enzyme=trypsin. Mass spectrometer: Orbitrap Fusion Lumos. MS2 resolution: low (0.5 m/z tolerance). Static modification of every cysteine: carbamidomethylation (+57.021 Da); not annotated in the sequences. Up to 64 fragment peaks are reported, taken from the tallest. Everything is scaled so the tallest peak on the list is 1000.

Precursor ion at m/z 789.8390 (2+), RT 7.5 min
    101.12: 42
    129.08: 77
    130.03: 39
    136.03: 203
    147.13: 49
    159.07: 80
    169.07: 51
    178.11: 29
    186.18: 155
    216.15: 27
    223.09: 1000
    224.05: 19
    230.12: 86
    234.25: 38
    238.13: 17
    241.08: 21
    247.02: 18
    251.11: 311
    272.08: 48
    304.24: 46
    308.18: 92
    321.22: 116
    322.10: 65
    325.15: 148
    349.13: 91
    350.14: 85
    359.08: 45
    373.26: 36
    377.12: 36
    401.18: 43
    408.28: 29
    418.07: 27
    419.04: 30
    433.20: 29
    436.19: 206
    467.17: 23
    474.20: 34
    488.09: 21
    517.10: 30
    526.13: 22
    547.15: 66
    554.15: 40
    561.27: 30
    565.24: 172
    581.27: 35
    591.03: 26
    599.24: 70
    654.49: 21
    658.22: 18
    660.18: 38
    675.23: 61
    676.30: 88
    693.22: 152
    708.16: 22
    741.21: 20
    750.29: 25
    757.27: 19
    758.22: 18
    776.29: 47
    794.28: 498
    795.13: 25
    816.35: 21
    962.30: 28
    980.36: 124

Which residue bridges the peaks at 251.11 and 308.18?
The two peaks differ by 57.07; this matches glycine (G), residue mass 57.02.

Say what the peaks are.
147.13 [y1 +K], 234.25 [y2 +S], 321.22 [y3 +S], 565.24 [y5 +ED], 693.22 [y6 +Q], 794.28 [y7 +T], 980.36 [y8 +W], 251.11 [b2 +SY], 308.18 [b3 +G], 599.24 [b5 +QY], 129.08 [y1-H2O], 216.15 [y2-H2O], 304.24 [y3-NH3], 547.15 [y5-H2O], 675.23 [y6-H2O], 676.30 [y6-NH3], 776.29 [y7-H2O], 581.27 [b5-H2O], 223.09 [a2], 408.28 [a4], 436.19 [b4 or y4], 136.03 [immonium Y], 159.07 [immonium W], 795.13 [y7+i]

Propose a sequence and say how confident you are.
SYGQYWTQEDSSK, 99%

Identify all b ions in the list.
b2, b3 and b5.

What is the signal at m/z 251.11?
m/z 251.11 is due to b2, that is, the first 2 residues (SY), charge 1+.

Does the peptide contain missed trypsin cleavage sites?
Missed sites: 0.

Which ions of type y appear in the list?
y1, y2, y3, y5, y6, y7 and y8.